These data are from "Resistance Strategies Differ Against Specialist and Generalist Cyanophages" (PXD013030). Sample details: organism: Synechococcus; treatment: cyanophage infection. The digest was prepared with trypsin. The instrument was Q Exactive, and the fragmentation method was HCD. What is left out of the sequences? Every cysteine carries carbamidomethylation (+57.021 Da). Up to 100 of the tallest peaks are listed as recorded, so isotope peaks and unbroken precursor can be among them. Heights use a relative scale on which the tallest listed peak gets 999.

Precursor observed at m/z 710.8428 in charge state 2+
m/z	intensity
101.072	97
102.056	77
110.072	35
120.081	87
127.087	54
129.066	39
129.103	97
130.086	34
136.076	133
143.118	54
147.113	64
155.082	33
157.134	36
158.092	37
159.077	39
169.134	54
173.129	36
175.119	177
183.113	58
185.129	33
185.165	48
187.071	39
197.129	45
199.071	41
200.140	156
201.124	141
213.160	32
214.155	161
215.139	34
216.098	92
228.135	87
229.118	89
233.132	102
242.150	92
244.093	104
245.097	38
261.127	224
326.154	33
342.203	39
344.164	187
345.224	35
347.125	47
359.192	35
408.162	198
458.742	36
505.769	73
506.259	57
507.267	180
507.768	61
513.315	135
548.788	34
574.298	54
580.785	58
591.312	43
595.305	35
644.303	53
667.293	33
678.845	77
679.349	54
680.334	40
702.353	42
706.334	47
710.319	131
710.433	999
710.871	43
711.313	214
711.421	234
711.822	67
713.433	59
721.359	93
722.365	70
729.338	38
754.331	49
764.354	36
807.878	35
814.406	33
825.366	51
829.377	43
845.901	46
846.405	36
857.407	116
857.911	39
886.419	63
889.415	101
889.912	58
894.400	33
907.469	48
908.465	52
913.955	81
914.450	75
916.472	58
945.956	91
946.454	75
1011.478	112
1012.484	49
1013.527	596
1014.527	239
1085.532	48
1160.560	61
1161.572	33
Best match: M[+15.9949]LM[+15.9949]PPLDSESLR
Match probability: 99%
Lower-ranked matches: nothing close
Elemental formula: C59H101N15O21S2 | Intensity explained: 30% | Neutral mass: 1419.671 Da | Stretches of unproven order: M1-L2, P5-L6, S8-L11
Fragment matches:
| m/z | ion |
|---|---|
| 1013.527 | y(9) |
| 1014.527 | y(9) 13C |
| 261.127 | b(2) |
| 408.162 | b(3) |
| 344.164 | b(3)-CH4SO |
| 507.267 | y(9)++ |
| 175.119 | y(1) |
| 233.132 | a(2) |
| 678.845 | p-CH4SO++ |
| 102.056 | immonium E |
| 1160.560 | y(10) |
| 507.768 | y(9)++ 13C |
| 916.472 | y(8) |
| 580.785 | y(10)++ |
| 679.349 | p-CH4SO++ 13C |
| 706.334 | y(6) |
| 197.129 | b(2)-CH4SO |
| 591.312 | y(5) |
| 158.092 | y(1)-NH3 |
| 458.742 | y(8)++ |
| 548.788 | y(10)-CH4SO++ |
| 1161.572 | y(10) 13C |